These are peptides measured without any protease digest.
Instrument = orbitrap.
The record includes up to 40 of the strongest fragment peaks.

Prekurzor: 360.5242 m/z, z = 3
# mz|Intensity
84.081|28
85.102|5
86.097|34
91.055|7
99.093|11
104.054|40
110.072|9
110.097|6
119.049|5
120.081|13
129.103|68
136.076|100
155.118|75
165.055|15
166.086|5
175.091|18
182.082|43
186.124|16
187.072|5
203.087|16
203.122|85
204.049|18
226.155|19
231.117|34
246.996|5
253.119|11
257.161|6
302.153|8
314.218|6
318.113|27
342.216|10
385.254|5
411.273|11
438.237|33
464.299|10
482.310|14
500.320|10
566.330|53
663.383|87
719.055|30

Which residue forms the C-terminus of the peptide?
Tyrosine (Y).

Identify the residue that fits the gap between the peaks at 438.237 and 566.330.
Peak-to-peak difference 128.093; matches lysine (K), residue mass 128.095.

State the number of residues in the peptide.
Residues: 10.

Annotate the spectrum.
[(182.082, "y1"), (253.119, "y2"), (438.237, "y4"), (566.330, "y5"), (663.383, "y6"), (231.117, "b2"), (302.153, "b3"), (203.122, "a2"), (175.091, "internal MA-CO"), (186.124, "internal KG"), (187.072, "internal AD"), (203.087, "internal MA"), (226.155, "internal PK"), (257.161, "internal GKA"), (314.218, "internal KGK"), (318.113, "internal MAD"), (385.254, "internal KGKA"), (411.273, "internal PKGK"), (482.310, "internal PKGKA"), (84.081, "immonium K-NH3"), (104.054, "immonium M"), (136.076, "immonium Y")]

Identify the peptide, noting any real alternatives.
VMADPKGKAY
Est. probability: 0.99

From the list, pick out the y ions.
y1, y2, y4, y5 and y6.

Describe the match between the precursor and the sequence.
The theoretical value, m/z 360.5233, yields a relative error of +2.5 ppm.